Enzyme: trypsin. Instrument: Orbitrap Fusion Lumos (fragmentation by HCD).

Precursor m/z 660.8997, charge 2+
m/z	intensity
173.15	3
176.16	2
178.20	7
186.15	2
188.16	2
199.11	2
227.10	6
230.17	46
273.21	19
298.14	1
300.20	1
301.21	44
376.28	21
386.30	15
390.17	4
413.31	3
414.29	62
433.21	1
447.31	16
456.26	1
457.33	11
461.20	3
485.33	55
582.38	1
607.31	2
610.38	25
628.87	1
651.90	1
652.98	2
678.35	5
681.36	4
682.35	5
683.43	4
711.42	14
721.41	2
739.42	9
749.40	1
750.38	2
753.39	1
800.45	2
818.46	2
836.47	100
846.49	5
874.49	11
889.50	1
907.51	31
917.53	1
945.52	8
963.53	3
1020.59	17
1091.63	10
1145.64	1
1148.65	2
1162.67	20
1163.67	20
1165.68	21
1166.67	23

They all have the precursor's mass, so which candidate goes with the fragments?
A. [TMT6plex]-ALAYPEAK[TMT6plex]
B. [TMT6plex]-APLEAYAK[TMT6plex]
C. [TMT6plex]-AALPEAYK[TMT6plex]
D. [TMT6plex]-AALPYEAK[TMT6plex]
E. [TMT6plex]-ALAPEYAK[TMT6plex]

[TMT6plex]-ALAPEYAK[TMT6plex], option E. Matched b and y ions: 10 for A, 8 for B, 10 for C, 10 for D and 14 for E.

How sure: 0.99
Labelled peaks: 199.11 int(PE-CO), 227.10 int(PE), 230.17 tag ion, 273.21 a1, 298.14 int(APE), 301.21 b1, 376.28 y1, 386.30 a2, 390.17 int(PEY), 414.29 b2, 447.31 y2, 457.33 a3, 461.20 int(APEY), 485.33 b3, 582.38 b4, 610.38 y3, 651.90 precursor-H2O²⁺, 683.43 a5, 711.42 b5, 721.41 y4-H2O, 739.42 y4, 818.46 y5-H2O, 836.47 y5, 846.49 a6, 874.49 b6, 889.50 y6-H2O, 907.51 y6, 917.53 a7, 945.52 b7, 1020.59 y7